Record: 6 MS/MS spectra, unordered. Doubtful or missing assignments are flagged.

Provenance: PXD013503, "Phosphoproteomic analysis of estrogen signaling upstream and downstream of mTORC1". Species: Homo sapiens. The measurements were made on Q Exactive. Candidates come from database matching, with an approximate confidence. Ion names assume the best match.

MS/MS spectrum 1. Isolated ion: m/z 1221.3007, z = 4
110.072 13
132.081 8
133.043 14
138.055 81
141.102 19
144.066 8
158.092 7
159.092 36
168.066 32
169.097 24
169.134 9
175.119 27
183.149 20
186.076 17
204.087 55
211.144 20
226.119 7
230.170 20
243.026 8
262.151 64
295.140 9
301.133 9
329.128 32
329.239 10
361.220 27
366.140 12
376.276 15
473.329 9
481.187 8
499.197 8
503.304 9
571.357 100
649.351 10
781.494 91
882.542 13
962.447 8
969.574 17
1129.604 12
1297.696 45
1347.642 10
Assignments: none
Putative peptide: no peptide assigned
Neutral mass: 4881.174 Da

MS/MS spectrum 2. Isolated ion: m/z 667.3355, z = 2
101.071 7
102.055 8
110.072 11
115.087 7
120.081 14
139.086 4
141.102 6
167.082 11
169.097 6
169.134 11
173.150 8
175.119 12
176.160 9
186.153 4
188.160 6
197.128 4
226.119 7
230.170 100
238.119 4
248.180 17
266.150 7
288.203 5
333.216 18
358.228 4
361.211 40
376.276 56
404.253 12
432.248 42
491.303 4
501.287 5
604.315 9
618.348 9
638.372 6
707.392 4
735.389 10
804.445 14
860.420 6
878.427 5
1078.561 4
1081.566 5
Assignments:
| m/z | ion |
|---|---|
| 376.276 | y(1) +K[TMT6plex] |
| 491.303 | y(2) +D |
| 638.372 | y(3) +F |
| 361.211 | b(1) +[TMT6plex]-M |
| 432.248 | b(2) +A |
| 707.392 | y(4)-98 |
| 804.445 | y(5)-98 |
| 860.420 | b(6)-98 |
| 333.216 | a(1) |
| 404.253 | a(2) |
| 618.348 | parent-98(2+) |
| 141.102 | int(AP-28) |
| 169.097 | int(AP) |
| 120.081 | imm. F |
| 230.170 | whole tag |
Putative peptide: [TMT6plex]-MAPS[Phospho]FDK[TMT6plex]
Assignment confidence: high
Modified residues: a TMT 6/10/11-plex tag on the N-terminus, phosphorylation on S4 and a TMT 6/10/11-plex tag on K7 | Calculated mass: 1332.6555 Da | Precursor error: +0.7 ppm | Neutral mass: 1332.656 Da | Order taken from the database: P3-S4

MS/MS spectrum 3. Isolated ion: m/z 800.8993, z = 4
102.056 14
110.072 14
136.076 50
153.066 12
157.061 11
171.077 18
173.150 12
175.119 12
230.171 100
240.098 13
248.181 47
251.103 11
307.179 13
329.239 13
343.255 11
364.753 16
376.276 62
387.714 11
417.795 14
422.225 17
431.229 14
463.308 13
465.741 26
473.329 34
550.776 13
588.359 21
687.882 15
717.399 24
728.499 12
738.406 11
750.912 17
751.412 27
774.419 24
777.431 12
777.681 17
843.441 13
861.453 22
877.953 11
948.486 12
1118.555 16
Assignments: none
Putative peptide: no reliable match
Neutral mass: 3199.568 Da

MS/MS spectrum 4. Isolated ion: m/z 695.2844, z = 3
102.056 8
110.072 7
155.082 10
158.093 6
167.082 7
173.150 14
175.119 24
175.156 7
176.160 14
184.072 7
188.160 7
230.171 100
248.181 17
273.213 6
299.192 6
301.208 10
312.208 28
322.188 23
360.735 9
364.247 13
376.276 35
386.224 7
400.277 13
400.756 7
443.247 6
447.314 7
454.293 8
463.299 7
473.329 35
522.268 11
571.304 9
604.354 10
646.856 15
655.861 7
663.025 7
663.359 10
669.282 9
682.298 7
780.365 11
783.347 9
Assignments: none
Putative peptide: unidentified
Neutral mass: 2082.831 Da

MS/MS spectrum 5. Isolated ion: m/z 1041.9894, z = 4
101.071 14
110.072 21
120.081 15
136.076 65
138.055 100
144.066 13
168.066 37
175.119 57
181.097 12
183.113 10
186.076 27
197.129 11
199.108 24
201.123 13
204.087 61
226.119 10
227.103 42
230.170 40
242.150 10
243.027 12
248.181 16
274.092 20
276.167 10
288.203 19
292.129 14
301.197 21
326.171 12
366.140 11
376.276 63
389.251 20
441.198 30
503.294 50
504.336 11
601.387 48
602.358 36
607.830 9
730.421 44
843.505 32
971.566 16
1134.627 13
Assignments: none
Putative peptide: not identified
Neutral mass: 4163.928 Da

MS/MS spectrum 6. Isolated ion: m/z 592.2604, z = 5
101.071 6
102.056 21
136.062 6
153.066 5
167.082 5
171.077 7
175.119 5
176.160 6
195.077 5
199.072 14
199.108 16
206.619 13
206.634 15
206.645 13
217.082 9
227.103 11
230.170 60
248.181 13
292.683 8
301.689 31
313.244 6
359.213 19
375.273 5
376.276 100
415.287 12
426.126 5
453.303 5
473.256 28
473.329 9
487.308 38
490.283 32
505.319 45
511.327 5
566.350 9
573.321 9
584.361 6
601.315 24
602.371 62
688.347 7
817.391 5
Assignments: none
Putative peptide: unidentified
Neutral mass: 2956.266 Da